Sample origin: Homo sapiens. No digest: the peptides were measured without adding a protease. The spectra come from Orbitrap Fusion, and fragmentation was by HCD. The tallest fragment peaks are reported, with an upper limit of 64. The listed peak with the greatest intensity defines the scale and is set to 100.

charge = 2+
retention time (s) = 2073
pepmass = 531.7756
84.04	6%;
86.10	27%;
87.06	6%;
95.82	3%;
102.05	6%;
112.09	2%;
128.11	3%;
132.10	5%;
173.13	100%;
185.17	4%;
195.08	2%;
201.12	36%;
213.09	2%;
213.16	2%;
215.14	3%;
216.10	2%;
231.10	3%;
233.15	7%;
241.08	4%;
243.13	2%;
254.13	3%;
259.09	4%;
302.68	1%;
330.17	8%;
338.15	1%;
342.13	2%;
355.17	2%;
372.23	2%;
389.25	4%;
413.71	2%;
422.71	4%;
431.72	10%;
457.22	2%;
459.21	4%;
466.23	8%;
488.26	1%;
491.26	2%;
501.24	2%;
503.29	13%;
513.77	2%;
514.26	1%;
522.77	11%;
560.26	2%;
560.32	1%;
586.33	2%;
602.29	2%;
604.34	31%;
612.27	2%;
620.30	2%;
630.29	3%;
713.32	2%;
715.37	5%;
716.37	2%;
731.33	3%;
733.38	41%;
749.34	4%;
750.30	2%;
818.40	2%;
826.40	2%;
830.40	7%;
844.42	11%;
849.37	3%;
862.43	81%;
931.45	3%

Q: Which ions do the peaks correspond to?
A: 132.10 = y1 | 233.15 = y2 | 389.25 = y3 | 503.29 = y4 | 604.34 = y5 | 302.68 = y5++ | 733.38 = y6 | 862.43 = y7 | 431.72 = y7++ | 488.26 = y8++ | 201.12 = b2 | 330.17 = b3 | 459.21 = b4 | 560.26 = b5 | 830.40 = b7 | 931.45 = b8 | 466.23 = b8++ | 215.14 = y2-H2O | 372.23 = y3-NH3 | 586.33 = y5-H2O | 715.37 = y6-H2O | 844.42 = y7-H2O | 422.71 = y7-H2O++ | 457.22 = b8-H2O++ | 173.13 = a2 | 522.77 = parent-H2O++ | 213.09 = int(ET-H2O) | 216.10 = int(TN) | 231.10 = int(ET) | 241.08 = int(EE-H2O) | 243.13 = int(LE) | 259.09 = int(EE) | 501.24 = int(ETNR) | 84.04 = immonium E-H2O | 86.10 = immonium L/I | 87.06 = immonium N | 102.05 = immonium E | 112.09 = immonium R-NH3

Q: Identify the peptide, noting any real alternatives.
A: SLEETNRTL (very strong, 99%)

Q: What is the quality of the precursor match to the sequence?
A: Error +1.3 ppm vs. calculated m/z 531.7749.

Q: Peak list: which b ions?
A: b2, b3, b4, b5, b7 and b8.